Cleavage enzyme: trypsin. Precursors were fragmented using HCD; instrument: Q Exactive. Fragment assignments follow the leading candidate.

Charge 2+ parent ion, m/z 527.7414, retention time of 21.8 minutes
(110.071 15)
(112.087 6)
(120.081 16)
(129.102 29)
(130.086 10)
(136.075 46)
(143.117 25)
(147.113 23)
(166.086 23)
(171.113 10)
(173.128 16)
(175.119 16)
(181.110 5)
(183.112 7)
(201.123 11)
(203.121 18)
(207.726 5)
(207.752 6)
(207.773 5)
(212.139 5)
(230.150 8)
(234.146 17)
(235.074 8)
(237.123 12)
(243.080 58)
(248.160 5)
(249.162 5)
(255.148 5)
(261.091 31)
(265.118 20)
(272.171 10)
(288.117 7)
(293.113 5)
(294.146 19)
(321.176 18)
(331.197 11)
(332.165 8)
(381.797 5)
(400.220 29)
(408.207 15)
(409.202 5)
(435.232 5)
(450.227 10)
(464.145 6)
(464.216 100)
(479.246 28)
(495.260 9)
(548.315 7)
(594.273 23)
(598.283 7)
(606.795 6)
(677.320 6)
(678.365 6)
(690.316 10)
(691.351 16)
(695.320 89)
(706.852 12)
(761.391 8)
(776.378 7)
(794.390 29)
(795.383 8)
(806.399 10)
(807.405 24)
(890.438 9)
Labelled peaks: y1-H2O at 129.102; y1-NH3 at 130.086; y1 at 147.113; y2 at 234.146; b2-H2O at 243.080; b2 at 261.091; internal-TDA at 288.117; y3 at 321.176; a3 at 332.165; y4 at 408.207; y5 at 479.246; y6 at 594.273; y7 at 695.320; y8-H2O at 776.378; y8 at 794.390
ID: [Acetyl]-SMVTDASSSK
How sure: confident, 99%
Mods: acetylation on the N-terminus | Calculated mass: 1053.4648 Da | Backbone bonds with an ion: 8 of 9 | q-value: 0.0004 | Measured neutral mass: 1053.468 Da | Residues whose order the peaks leave open: S1-M2